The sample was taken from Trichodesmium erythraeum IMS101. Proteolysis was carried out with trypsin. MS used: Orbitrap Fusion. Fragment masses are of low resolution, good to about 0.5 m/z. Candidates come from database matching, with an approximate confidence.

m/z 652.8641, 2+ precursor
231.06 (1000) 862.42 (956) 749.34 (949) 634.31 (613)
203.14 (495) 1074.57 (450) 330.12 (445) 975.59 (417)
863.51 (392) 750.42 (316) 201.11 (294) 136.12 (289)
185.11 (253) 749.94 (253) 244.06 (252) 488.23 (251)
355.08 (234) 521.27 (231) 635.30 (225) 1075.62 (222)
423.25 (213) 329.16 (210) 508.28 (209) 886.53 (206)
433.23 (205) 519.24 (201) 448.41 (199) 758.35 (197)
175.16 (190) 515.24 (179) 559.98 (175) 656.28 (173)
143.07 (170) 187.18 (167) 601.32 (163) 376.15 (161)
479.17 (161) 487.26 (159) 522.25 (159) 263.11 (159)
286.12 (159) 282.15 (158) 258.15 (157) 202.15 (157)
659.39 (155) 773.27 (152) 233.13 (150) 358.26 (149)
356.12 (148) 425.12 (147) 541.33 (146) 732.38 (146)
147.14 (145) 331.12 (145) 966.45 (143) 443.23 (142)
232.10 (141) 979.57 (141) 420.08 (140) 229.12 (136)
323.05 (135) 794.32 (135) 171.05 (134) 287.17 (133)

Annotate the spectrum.
175.16 y1, 203.14 a2, 231.06 b2, 286.12 y2-NH3, 330.12 b3, 425.12 b4-H2O, 443.23 b4, 488.23 y8²⁺, 521.27 y4, 634.31 y5, 635.30 y5+i, 749.34 y6, 862.42 y7, 863.51 y7+i, 975.59 y8, 1074.57 y9, 1075.62 y9+i

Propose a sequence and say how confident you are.
TEVILDIFAQR
Assignment confidence: confident, 99%
Lower-ranked matches: none

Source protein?
GTPase HflX (hflX, Q10X14), residues 308 to 318.

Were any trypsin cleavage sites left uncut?
No missed sites.

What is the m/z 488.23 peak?
The signal at m/z 488.23 is annotated y8²⁺: the last 8 residues (ILDIFAQR), charge 2+.